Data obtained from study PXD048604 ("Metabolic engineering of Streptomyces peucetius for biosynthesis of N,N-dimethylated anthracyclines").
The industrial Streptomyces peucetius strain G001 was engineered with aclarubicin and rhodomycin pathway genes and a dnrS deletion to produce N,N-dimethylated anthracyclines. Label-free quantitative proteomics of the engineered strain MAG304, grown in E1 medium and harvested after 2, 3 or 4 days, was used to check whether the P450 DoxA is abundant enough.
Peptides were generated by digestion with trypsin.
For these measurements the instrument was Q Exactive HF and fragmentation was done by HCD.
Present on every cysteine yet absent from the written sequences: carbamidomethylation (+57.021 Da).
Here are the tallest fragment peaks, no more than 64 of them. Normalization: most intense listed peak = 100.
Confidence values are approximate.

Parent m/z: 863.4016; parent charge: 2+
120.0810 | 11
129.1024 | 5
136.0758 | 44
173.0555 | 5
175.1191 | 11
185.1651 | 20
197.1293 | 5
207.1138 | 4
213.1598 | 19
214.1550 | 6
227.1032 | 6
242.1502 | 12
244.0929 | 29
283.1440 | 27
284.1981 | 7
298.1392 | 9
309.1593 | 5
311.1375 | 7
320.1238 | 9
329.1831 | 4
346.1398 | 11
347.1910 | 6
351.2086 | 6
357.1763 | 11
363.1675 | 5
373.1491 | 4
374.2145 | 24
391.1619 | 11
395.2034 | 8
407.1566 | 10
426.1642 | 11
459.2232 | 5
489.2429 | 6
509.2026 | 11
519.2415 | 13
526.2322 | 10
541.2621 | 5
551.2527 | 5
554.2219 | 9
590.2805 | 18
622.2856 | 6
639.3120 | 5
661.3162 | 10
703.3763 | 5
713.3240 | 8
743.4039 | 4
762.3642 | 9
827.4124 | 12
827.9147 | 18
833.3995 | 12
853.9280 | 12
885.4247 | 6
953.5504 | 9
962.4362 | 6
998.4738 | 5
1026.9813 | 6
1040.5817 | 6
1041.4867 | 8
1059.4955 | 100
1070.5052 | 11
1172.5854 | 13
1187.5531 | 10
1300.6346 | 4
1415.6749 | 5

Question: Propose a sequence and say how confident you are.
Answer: YFDGALPEATAAGDAEK
Reliability: secure, 99%

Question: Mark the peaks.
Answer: 1059.4955 [y11]; 136.0758 [Imm-Y]; 244.0929 [int. DGA]; 283.1440 [a2]; 590.2805 [y6]; 519.2415 [y5]; 1172.5854 [y12]; 833.3995 [y9]; 242.1502 [int. GAL]; 357.1763 [int. DGAL]; 120.0810 [Imm-F]; 426.1642 [b3]; 391.1619 [int. FDGA]; 526.2322 [a5]; 661.3162 [y7]; 320.1238 [int. FDG]; 762.3642 [y8]; 298.1392 [int. PEA]; 554.2219 [b5]; 1041.4867 [y11-H2O]; 311.1375 [b2]; 227.1032 [int. PE]; 962.4362 [y10]; 347.1910 [y3]; 173.0555 [int. DG]; 129.1024 [y1-H2O]; 1415.6749 [y15]; 541.2621 [int. PEATAA]; 1300.6346 [y14]; 329.1831 [y3-H2O]